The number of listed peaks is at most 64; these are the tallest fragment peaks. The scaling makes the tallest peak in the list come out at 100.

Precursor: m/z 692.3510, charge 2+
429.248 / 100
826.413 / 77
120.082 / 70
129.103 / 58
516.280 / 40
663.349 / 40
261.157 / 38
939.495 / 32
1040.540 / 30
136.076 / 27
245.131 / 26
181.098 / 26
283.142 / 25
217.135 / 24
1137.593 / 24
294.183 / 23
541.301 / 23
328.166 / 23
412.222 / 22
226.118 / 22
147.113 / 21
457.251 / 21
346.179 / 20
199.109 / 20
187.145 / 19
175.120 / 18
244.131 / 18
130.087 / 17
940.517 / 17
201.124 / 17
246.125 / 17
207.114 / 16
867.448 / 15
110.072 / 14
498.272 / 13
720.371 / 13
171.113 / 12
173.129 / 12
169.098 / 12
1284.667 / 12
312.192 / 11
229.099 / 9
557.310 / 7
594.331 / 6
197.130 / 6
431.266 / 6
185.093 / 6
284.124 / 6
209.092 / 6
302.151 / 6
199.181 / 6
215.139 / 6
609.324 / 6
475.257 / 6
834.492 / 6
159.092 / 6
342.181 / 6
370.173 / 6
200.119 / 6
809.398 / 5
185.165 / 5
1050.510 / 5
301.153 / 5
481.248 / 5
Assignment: (ac)-GFPTIYFSPANK (secure)
Theoretical neutral mass: 1382.6871 Da
Error: +0.3 ppm
Explained intensity: 75%
Bonds covered: 10 of 11
Source protein: Protein disulfide-isomerase A3 (PDIA3, P30101)
Protein positions: 449-460
Species: Homo sapiens
Order taken from the database: P9-A10
Annotation: F immonium 120.082 | y1-H2O 129.103 | y1-NH3 130.087 | Y immonium 136.076 | y1 147.113 | internal-PA 169.098 | internal-PT-CO 171.113 | internal-PT-H2O 181.098 | internal-SP 185.093 | internal-TI-CO 187.145 | internal-TI-H2O 197.130 | internal-PT 199.109 | internal-TI 215.139 | internal-FP-CO 217.135 | b2-H2O 229.099 | y2-NH3 244.131 | internal-FP 245.131 | y2 261.157 | internal-PAN 283.142 | internal-PTI-H2O 294.183 | internal-PTI 312.192 | internal-FPT-H2O 328.166 | internal-FPT 346.179 | internal-SPAN 370.173 | y4-NH3 412.222 | y4 429.248 | internal-PTIY 475.257 | y5-H2O 498.272 | y5 516.280 | y6 663.349 | y7 826.413 | y8 939.495 | y9 1040.540 | y10 1137.593 | y11 1284.667

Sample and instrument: Sample species: Homo sapiens. Peptides were produced with trypsin as the protease. Fragmentation technique: HCD.